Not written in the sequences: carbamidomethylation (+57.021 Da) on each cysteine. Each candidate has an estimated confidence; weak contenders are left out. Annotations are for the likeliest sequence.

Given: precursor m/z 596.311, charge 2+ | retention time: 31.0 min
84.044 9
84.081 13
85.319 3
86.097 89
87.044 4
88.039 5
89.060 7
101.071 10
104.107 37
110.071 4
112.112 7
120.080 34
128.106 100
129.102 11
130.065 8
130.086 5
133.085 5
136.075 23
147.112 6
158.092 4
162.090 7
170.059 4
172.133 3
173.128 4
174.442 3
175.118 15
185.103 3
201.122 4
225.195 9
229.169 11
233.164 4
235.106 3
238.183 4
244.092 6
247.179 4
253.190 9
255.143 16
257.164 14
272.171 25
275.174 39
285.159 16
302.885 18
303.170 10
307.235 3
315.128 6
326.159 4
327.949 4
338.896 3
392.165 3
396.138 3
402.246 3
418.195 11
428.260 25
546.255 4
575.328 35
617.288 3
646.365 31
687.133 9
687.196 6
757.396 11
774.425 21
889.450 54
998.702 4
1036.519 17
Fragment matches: {"175.12": "y1", "272.17": "y2", "428.26": "y4", "575.33": "y5", "646.37": "y6", "774.43": "y7", "889.45": "y8", "1036.52": "y9", "303.17": "b2", "418.20": "b3", "546.26": "b4", "617.29": "b5", "158.09": "y1-NH3", "255.14": "y2-NH3", "757.40": "y7-NH3", "285.16": "b2-H2O", "128.11": "a1", "275.17": "a2", "244.09": "internal DQ", "315.13": "internal DQA", "84.04": "Q-NH3 immonium", "86.10": "L/I immonium", "88.04": "D immonium", "101.07": "Q immonium", "120.08": "F immonium"}
Interpretation: (+42.01)-LFDQAFGVPR
Conf.: near certain
Other candidates: none
Bond coverage: 8 of 9
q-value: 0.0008
From protein: Heat shock protein beta-1 (Hspb1, P14602)
Species: Mus musculus
Measured neutral mass: 1190.607 Da
Residues whose order the peaks leave open: G7-V8

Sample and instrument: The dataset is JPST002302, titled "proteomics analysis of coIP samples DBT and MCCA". Organism(s): Mus musculus. Sample conditions: treatment: anti-DBT antibody pull-down. The peptides result from digestion with trypsin. Instrument = Q Exactive; fragmentation = HCD.